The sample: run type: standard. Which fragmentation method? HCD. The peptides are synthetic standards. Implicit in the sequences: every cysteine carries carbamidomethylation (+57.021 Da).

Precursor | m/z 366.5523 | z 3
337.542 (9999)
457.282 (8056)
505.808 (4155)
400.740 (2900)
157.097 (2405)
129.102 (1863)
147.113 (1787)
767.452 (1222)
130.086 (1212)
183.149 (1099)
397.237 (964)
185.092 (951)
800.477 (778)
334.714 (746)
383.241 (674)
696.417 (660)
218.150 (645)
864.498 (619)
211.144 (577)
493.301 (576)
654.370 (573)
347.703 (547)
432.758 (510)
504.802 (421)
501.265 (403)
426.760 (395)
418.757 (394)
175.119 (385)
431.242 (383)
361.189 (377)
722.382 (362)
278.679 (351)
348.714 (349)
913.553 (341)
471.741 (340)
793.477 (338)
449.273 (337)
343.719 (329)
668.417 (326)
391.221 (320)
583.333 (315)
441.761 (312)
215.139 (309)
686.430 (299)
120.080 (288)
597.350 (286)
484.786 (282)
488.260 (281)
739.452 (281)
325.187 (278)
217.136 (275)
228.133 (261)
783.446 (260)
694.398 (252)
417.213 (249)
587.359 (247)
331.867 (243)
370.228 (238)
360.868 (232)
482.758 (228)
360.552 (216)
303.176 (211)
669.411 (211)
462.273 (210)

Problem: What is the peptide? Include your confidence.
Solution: SPLNVRNVAK
Estimated confidence: confident
Close rivals: n/a

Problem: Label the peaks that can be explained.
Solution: 337.54 (y9(3+)), 457.28 (y8(2+)), 505.81 (y9(2+)), 400.74 (y7(2+)), 157.10 (a2), 129.10 (y1-18), 147.11 (y1), 130.09 (y1-17), 183.15 (internal-PL-28), 185.09 (b2), 800.48 (y7), 218.15 (y2), 211.14 (internal-PL), 913.55 (y8), 343.72 (y6(2+)), 391.22 (b7(2+)), 686.43 (y6), 325.19 (internal-PLN), 228.13 (internal-LN), 783.45 (y7-17), 694.40 (internal-PLNVRN), 587.36 (y5), 360.55 (precursor-18(3+)), 669.41 (y6-17)